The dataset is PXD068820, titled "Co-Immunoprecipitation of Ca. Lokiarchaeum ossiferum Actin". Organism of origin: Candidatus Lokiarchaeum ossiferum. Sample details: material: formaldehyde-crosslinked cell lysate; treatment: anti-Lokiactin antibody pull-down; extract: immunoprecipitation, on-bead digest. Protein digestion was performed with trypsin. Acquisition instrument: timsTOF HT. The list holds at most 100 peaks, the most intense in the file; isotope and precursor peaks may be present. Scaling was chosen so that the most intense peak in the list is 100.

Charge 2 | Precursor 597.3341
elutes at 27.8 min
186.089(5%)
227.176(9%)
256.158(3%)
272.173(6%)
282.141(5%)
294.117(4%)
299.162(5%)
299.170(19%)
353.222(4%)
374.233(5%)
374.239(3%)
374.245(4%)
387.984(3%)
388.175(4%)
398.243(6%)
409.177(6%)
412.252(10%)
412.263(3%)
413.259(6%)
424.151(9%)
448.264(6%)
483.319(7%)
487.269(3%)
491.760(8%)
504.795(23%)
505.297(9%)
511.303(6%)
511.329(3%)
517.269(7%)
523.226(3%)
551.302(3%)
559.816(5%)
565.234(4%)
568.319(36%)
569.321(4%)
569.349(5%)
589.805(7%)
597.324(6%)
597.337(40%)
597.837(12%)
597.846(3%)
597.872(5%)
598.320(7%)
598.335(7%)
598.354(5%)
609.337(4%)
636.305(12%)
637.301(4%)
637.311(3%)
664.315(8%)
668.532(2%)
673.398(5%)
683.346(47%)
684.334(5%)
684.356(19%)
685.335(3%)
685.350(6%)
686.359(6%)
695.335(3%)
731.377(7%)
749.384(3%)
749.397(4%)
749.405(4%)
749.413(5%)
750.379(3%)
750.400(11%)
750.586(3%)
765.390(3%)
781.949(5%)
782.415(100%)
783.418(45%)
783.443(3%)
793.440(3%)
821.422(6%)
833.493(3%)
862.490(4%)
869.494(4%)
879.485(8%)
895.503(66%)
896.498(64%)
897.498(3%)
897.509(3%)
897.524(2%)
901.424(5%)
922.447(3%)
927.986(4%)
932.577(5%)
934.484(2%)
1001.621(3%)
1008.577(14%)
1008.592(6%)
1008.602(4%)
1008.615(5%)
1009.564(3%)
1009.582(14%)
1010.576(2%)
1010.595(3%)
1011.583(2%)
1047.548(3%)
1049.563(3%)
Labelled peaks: 782.415 is y(7)+, 895.503 is y(8)+, 683.346 is y(6)+, 783.418 is y(7)+ isotope, 597.337 is precursor++, 568.319 is y(5)+, 504.795 is y(9)++, 299.170 is b(3)+, 1008.577 is y(9)+, 597.837 is precursor++ isotope, 412.252 is b(4)+, 227.176 is int(IL), 505.297 is y(9)++ isotope, 511.303 is y(4)+, 413.259 is b(4)+ isotope, 282.141 is b(3)-NH3+, 186.089 is b(2)+, 559.816 is y(10)-H2O++, 569.321 is y(5)+ isotope, 511.329 is b(5)+, 765.390 is y(7)-NH3+, 374.239 is y(3)+, 1047.548 is b(10)+, 551.302 is y(5)-NH3+, 934.484 is b(9)+
Hits: {"GQILVDGHNIK": "99%"}
Modifications: none | Matched intensity: 52% | Bonds covered: 9 of 10 | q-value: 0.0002 | Protein match: Vitamin B12 import ATP-binding protein BtuD (NEF87_003970, A0ABY6HW00) | Position in protein: 391-401 | Species: Candidatus Lokiarchaeum | Observed mass: 1192.654 Da | Stretches of unproven order: G1-Q2